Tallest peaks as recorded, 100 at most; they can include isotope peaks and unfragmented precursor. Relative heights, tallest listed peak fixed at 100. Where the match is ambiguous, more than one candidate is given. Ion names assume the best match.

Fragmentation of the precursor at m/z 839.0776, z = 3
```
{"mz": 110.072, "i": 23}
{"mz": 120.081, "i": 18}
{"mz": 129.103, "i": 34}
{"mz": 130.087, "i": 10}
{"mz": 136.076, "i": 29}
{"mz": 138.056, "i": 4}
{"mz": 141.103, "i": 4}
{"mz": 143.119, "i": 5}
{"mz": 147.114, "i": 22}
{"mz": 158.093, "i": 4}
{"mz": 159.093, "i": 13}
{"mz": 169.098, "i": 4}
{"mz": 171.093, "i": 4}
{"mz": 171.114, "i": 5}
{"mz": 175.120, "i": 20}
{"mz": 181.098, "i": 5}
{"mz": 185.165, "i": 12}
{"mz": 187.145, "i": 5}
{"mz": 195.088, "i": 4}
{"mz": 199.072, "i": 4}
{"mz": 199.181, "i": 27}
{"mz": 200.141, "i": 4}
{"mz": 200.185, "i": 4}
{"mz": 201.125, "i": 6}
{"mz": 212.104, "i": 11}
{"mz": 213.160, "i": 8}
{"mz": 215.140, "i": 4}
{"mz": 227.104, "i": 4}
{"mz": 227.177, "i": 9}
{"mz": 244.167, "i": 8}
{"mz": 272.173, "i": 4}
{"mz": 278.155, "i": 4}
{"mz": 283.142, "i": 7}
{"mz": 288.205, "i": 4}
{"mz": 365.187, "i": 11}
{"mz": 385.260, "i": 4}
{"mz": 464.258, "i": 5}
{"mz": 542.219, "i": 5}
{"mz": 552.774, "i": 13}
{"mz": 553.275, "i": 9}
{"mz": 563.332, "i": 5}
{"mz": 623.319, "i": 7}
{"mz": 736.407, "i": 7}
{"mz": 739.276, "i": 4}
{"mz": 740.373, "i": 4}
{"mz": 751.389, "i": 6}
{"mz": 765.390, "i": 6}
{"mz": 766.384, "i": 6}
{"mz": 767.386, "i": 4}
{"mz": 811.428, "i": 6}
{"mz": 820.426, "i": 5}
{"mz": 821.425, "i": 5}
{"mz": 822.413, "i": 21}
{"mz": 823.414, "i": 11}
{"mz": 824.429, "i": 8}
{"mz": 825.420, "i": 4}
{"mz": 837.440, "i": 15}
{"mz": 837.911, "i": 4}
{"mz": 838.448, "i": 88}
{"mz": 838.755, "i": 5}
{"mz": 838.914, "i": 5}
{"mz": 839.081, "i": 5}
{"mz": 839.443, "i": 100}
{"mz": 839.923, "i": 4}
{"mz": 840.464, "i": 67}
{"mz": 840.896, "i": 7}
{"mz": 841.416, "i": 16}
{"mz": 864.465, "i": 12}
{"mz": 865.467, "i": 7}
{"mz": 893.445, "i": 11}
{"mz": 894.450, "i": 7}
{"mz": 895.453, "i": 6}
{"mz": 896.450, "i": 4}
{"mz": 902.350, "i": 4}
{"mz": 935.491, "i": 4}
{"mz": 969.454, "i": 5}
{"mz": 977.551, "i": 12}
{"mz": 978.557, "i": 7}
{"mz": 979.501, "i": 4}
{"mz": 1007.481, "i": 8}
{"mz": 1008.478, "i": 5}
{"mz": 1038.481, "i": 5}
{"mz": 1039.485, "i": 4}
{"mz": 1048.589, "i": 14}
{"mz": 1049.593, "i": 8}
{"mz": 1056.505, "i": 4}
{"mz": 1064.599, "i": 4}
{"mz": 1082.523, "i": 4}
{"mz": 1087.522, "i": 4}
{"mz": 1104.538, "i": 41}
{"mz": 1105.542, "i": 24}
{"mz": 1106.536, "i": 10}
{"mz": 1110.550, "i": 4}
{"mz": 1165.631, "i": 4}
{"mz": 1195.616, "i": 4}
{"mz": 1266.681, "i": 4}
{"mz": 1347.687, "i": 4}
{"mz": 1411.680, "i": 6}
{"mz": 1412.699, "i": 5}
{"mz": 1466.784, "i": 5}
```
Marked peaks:
m/z 147.114: y1+ +K
m/z 278.155: y2+ +M
m/z 365.187: y3+ +S
m/z 464.258: y4+ +V
m/z 563.332: y5+ +V
m/z 765.390: y7+ +SD
m/z 822.413: y8+ +G
m/z 893.445: y9+ +A
m/z 1007.481: y10+ +N
m/z 1104.538: y11+ +P
m/z 552.774: y11++
m/z 227.177: b2+ +LI
m/z 736.407: b7+
m/z 864.465: b9+ +GA
m/z 977.551: b10+ +L
m/z 1048.589: b11+ +A
m/z 1195.616: b12+ +M[Oxidation]
m/z 1411.680: b14+ +SE
m/z 129.103: y1-H2O+
m/z 130.087: y1-NH3+
m/z 1087.522: y11-NH3+
m/z 1110.550: b23-H2O++
m/z 199.181: a2+
m/z 839.081: precursor+++
m/z 283.142: int. PNA
m/z 110.072: imm H
m/z 200.185: a2+ isotope
m/z 553.275: y11++ isotope
m/z 823.414: y8+ isotope
m/z 865.467: b9+ isotope
m/z 894.450: y9+ isotope
m/z 895.453: y9+ 2nd isotope
m/z 896.450: y9+ 3rd isotope
m/z 978.557: b10+ isotope
m/z 1008.478: y10+ isotope
m/z 1049.593: b11+ isotope
m/z 1105.542: y11+ isotope
m/z 1106.536: y11+ 2nd isotope
Best candidate: LISGEHVGALAM[Oxidation]SEPNAGSDVVSMK
Confidence in the match: 85%
Other contenders: nothing close
PTMs: oxidation on M12
Calculated monoisotopic mass: 2514.2094 Da
Explained intensity: 40%

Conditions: The proteins had been digested by trypsin. Fragmentation: HCD.